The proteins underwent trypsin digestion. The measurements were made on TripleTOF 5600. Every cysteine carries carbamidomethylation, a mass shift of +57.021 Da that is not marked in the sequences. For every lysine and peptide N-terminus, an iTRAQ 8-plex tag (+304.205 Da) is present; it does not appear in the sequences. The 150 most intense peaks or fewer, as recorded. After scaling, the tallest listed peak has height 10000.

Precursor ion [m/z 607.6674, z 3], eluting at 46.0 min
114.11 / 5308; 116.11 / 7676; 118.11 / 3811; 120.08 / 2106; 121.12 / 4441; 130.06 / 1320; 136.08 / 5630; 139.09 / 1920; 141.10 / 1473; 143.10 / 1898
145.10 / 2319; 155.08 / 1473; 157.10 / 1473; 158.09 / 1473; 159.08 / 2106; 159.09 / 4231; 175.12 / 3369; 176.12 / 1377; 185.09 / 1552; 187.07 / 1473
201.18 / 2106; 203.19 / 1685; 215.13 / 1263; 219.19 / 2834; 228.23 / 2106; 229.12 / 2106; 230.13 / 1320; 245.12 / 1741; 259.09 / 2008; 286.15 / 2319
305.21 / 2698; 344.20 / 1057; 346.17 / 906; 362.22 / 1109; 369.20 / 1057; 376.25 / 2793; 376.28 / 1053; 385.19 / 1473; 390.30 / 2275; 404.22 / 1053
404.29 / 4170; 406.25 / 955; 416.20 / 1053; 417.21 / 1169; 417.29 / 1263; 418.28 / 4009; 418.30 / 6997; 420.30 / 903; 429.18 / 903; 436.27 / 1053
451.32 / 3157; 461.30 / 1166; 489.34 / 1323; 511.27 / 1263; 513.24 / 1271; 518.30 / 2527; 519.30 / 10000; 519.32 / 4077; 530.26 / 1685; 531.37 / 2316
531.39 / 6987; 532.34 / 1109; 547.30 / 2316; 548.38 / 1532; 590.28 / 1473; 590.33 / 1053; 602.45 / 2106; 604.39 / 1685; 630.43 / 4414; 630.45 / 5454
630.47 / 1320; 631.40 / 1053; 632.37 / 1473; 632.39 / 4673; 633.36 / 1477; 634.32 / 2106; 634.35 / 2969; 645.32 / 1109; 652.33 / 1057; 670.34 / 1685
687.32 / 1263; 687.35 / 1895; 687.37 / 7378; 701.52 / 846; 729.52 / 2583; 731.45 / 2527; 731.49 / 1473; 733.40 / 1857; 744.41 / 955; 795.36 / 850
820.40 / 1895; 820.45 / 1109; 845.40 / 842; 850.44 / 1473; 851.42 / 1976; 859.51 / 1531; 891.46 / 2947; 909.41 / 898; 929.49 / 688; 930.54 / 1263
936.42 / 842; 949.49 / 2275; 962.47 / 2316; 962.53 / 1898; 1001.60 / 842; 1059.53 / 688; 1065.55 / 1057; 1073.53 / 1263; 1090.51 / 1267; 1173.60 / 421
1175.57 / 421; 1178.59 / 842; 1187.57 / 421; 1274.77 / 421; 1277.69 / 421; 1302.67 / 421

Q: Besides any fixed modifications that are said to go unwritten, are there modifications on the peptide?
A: No, none to report.

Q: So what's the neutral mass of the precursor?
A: That works out to 1819.980 Da: (m/z − 1.00728) × 3.

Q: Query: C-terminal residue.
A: R = arginine.

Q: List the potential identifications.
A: VDIVQAAWSPFQR 0.99

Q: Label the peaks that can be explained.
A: 519.30 b2, 116.11 tag reporter, 114.11 tag reporter, 632.39 b3, 121.12 tag reporter, 159.09 Imm-W, 118.11 tag reporter, 175.12 y1, 891.46 y7, 731.45 b4, 286.15 y2-NH3, 547.30 y4, 962.47 y8, 634.32 y5, 820.40 y6, 604.39 a3, 859.51 b5, 158.09 y1-NH3, 930.54 b6, 1073.53 y9-NH3, 376.28 a1, 1302.67 y11

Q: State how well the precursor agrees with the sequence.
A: The error is -4.6 ppm, given a calculated m/z of 607.6702.